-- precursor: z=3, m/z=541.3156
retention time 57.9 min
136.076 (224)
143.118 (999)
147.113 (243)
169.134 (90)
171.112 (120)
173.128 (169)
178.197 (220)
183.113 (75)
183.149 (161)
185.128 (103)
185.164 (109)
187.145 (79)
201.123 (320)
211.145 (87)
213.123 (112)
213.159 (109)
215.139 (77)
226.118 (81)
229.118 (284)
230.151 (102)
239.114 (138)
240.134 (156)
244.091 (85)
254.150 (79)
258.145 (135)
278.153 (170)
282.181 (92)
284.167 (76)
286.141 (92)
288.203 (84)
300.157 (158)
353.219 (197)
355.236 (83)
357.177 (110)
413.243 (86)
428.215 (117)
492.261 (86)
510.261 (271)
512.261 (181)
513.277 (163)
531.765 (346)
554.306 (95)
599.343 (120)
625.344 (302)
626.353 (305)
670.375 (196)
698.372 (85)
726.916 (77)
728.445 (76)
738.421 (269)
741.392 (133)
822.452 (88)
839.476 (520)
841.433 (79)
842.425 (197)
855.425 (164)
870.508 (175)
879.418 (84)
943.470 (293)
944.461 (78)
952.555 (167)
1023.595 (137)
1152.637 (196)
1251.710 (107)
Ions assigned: 147.113 is y1 | 284.167 is y2 | 512.261 is y4 | 625.344 is y5 | 738.421 is y6 | 839.476 is y7 | 952.555 is y8 | 1023.595 is y9 | 1152.637 is y10 | 1251.710 is y11 | 626.353 is y11++ | 171.112 is b1 | 258.145 is b2 | 599.343 is b5 | 670.375 is b6 | 822.452 is y7-NH3 | 240.134 is b2-H2O | 353.219 is b3-H2O | 143.118 is a1 | 230.151 is a2 | 173.128 is internal-SI-CO | 183.113 is internal-SI-H2O | 185.128 is internal-AL | 185.164 is internal-IV-CO | 187.145 is internal-LT-CO | 201.123 is internal-SI | 213.159 is internal-IV | 215.139 is internal-LT | 229.118 is internal-VE | 300.157 is internal-VEA
Sequence: [+57.0215]-ISIVEALTLLNNHK 0.90
PTMs: carbamidomethylation on the N-terminus; Molecular formula: C72H124N20O22; Share of listed intensity explained: 57%; Cleavages seen: 12 of 13; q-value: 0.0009; From protein: NADH dehydrogenase [ubiquinone] 1 alpha subcomplex assembly factor 4 (NDUFAF4, Q9P032); Protein's organism: Homo sapiens

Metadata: The sample was sourced from Homo sapiens. The sample was digested using trypsin. How were the spectra acquired? On Orbitrap Fusion Lumos, using HCD.